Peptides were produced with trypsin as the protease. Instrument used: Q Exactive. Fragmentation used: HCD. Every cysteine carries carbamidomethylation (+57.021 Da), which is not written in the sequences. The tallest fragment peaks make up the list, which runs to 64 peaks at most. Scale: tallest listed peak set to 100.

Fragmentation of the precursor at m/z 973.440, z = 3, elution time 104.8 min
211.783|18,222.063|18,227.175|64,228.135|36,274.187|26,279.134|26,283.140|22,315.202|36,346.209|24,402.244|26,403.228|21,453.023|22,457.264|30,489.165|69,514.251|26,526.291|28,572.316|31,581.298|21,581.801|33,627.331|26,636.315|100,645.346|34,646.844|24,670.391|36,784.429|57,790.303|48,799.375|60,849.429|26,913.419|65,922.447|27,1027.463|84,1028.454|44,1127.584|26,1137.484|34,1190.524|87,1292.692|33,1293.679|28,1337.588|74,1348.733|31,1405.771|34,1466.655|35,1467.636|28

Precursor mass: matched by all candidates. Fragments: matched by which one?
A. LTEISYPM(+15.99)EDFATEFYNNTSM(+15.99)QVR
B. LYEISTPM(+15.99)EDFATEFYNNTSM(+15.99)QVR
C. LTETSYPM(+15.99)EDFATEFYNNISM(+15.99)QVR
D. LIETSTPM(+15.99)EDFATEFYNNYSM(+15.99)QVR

D, that is, LIETSTPM(+15.99)EDFATEFYNNYSM(+15.99)QVR. Matching b and y ions: 4 for A, 3 for B, 3 for C and 13 for D.

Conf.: 0.99
Fragment assignments: b2 227.18 | int. QV 228.14 | y2 274.19 | y3 402.24 | b4 457.26 | int. PM(+15.99)ED 489.17 | b5-18 526.29 | y5-64 572.32 | b6-18 627.33 | y5 636.32 | b6 645.35 | y6 799.38 | y7 913.42 | y8 1027.46 | y18(2+) 1137.48 | y9 1190.52 | y10 1337.59 | y11 1466.66